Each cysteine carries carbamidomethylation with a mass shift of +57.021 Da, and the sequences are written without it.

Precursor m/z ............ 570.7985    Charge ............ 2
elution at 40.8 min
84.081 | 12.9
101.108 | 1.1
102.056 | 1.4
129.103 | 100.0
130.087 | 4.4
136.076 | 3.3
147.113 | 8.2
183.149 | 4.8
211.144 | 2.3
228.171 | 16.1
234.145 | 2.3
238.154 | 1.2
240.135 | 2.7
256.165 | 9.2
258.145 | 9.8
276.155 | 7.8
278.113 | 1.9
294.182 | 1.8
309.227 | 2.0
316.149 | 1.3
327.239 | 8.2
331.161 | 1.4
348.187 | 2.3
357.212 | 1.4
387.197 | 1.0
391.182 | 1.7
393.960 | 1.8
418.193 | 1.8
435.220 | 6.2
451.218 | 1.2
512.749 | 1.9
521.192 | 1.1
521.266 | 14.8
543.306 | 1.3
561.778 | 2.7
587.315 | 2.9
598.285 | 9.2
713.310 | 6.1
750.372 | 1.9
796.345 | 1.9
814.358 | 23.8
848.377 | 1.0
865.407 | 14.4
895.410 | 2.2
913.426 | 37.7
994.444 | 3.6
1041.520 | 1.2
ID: VKVTDYSNSK
Reliability: secure
Mods: none
Formula: C49H81N13O18
Calculated monoisotopic mass: 1139.5823 Da
Mass error: +0.2 ppm
Intensity explained: 78%
Neutral mass: 1139.582 Da
Order not shown by the fragments: none
Ions assigned: y1 +K = 147.113, y2 +S = 234.145, y3 +N = 348.187, y4 +S = 435.220, y5 +Y = 598.285, y6 +D = 713.310, y7 +T = 814.358, y8 +V = 913.426, y9 +K = 1041.520, y9^2 = 521.266, b2 +VK = 228.171, b3 +V = 327.239, y1-H2O = 129.103, y1-NH3 = 130.087, y3-NH3 = 331.161, y4-NH3 = 418.193, y7-H2O = 796.345, y8-H2O = 895.410, y9-NH3^2 = 512.749, b2-NH3 = 211.144, b3-H2O = 309.227, int(VTD) = 316.149, immonium K-NH3 = 84.081, immonium K = 101.108, immonium Y = 136.076

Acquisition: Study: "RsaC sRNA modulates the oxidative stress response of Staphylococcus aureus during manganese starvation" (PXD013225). The sample was obtained from Staphylococcus aureus. The sample: material: cytoplasmic proteins; method: label-free nanoLC-MS/MS. Proteolysis was carried out with trypsin.